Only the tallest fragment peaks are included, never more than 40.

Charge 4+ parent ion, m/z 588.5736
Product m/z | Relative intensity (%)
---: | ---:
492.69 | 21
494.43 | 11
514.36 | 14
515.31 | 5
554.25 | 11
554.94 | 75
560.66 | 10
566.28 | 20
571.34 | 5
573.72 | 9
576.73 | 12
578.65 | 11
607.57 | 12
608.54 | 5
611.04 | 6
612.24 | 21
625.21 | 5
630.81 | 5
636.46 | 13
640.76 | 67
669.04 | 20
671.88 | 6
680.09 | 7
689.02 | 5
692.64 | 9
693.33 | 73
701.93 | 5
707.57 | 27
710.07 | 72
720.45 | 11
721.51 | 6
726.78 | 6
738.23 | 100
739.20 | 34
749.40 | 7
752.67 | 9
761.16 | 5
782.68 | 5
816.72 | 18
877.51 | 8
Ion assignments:
m/z 738.23: y13++
m/z 492.69: y13+++
m/z 816.72: b14++
m/z 607.57: y5
m/z 494.43: y4
m/z 720.45: y6
m/z 560.66: y10++
m/z 752.67: b13++
m/z 877.51: b7
m/z 749.40: b6
m/z 721.51: y6 isotope
m/z 608.54: y5 isotope
m/z 625.21: y11++
Proposed peptide: ANERDYKPEEISAKILAYLK
Reliability: confident, 99%
Also possible: none in contention
Modified residues: none | Chemical formula: C106H171N27O33 | Calculated monoisotopic mass: 2350.2533 Da | Error: +5.1 ppm | Intensity explained: 29% | Bond coverage: 8 of 19 | From protein: Chaperone protein DnaK (dnaK, Q4AAR4) | Protein's organism: Mesomycoplasma hyopneumoniae

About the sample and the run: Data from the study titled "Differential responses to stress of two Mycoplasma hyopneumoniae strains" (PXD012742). The study covers Mesomycoplasma hyopneumoniae J and Mesomycoplasma hyopneumoniae 7448. Protein extracts TCA-acetone precipitated, urea solubilised, reduced, alkylated, trypsin digested, HLB desalted; nanoLC on PepMap C18 with Orbitrap Elite data-dependent top-15 MS/MS, two technical replicates per biological replicate. Sample conditions: strain: 7448; treatment: control (no stress). Enzyme: trypsin. The measurements used LTQ Orbitrap Elite as the mass spectrometer and CID for fragmentation. Fragments were measured at unit resolution, so match them within 0.5 m/z.